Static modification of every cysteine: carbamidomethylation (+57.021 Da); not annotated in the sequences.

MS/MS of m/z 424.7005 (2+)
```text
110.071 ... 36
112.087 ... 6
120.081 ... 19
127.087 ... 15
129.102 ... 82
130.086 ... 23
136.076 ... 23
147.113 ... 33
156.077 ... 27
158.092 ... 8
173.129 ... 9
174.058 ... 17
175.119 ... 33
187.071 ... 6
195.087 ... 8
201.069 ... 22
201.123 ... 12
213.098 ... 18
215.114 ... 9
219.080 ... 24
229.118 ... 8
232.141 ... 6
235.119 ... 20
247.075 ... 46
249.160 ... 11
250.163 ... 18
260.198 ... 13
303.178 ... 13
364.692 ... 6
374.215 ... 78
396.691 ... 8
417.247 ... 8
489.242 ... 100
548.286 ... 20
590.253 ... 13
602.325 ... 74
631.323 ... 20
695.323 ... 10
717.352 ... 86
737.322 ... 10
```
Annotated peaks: y1+ = 175.119 | y2+ = 232.141 | y3+ = 303.178 | y4+ = 374.215 | y5+ = 489.242 | y6+ = 602.325 | y7+ = 717.352 | b2+ = 247.075 | y1-NH3+ = 158.092 | y2-NH3+ = 215.114 | a2+ = 219.080 | DA internal = 187.071 | DI-CO internal = 201.123 | DI internal = 229.118 | imm(R-NH3) = 112.087
Rank 1: MDIDAAGR (99%)
Chemical formula: C33H57N11O13S
Calculated monoisotopic mass: 847.3858 Da
Matched intensity: 51%
Backbone bonds with an ion: 7 of 7
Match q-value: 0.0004
Precursor neutral mass: 847.386 Da

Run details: The digesting enzyme was trypsin. Mass spectrometer Orbitrap Exploris 480, fragmentation HCD.